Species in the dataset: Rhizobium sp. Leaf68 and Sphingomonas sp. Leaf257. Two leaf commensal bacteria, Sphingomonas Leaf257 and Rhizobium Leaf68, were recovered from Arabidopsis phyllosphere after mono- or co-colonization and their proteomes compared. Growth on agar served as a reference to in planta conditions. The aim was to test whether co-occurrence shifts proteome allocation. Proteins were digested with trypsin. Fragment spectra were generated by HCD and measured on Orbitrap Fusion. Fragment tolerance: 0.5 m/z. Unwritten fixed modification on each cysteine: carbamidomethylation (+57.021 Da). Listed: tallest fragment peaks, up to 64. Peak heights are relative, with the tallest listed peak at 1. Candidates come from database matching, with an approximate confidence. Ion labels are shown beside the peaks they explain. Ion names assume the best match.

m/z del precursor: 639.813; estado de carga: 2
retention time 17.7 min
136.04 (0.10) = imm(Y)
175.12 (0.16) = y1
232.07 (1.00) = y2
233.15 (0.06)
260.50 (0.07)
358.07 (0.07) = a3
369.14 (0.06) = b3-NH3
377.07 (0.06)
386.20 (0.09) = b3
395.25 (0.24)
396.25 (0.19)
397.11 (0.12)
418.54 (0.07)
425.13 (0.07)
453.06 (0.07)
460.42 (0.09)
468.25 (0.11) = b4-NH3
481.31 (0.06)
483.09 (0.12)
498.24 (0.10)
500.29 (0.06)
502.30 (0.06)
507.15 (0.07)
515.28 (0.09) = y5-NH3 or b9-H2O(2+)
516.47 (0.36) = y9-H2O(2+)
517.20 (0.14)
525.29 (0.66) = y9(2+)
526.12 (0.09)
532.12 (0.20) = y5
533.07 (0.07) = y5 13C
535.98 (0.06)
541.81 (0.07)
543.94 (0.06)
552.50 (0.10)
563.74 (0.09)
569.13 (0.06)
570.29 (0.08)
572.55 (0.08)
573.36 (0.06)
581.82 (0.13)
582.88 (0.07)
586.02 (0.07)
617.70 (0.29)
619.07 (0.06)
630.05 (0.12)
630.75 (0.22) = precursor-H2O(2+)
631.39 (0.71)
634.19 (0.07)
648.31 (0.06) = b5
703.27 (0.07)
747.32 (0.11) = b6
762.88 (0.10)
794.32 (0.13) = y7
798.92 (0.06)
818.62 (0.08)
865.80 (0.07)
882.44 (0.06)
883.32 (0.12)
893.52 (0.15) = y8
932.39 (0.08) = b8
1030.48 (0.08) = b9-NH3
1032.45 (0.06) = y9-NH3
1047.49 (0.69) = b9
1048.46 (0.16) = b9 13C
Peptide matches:
  NDRVYVGQDGR 0.99
Intensity explained: 51%; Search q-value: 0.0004; Measured neutral mass: 1277.611 Da